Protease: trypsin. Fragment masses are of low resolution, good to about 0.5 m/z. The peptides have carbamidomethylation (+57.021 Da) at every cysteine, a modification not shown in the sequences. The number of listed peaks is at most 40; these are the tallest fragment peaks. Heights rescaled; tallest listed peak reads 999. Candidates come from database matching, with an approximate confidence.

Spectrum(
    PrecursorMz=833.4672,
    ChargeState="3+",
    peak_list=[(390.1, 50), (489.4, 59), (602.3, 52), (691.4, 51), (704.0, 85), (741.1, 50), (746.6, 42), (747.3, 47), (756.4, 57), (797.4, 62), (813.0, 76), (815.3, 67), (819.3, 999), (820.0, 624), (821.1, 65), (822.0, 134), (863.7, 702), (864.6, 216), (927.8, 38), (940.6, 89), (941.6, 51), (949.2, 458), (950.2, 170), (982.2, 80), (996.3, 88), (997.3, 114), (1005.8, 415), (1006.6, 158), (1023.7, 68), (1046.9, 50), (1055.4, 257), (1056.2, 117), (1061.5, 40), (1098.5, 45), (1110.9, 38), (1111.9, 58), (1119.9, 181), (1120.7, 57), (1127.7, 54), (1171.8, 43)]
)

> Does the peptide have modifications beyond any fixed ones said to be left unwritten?
Yes. Modification list: carbamylation on K6.

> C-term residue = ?
R = arginine.

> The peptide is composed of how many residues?
20 residues in total.

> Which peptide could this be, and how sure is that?
#1 FLEVIK[+43.0058]PFCVILPEIQKPER (confidence 0.90)

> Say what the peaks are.
mz,ion
996.3,y8
815.3,y13(2+)
863.7,y14(2+)
949.2,y15(2+)
1005.8,y16(2+)
1055.4,y17(2+)
704.0,y17(3+)
1119.9,y18(2+)
390.1,b3
489.4,b4
602.3,b5
756.4,b6-NH3

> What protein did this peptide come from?
Protein transport protein Sec61 subunit alpha isoform 1 (SEC61A1, P61619, Homo sapiens), residues 5 to 24 (shared; other genes: 1).

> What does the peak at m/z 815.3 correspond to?
At m/z 815.3 the ion is y13(2+), which denotes the last 13 residues (FCVILPEIQKPER), charge 2+.

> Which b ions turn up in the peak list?
b3, b4 and b5.

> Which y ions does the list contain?
y8, y13, y14, y15, y16, y17 and y18.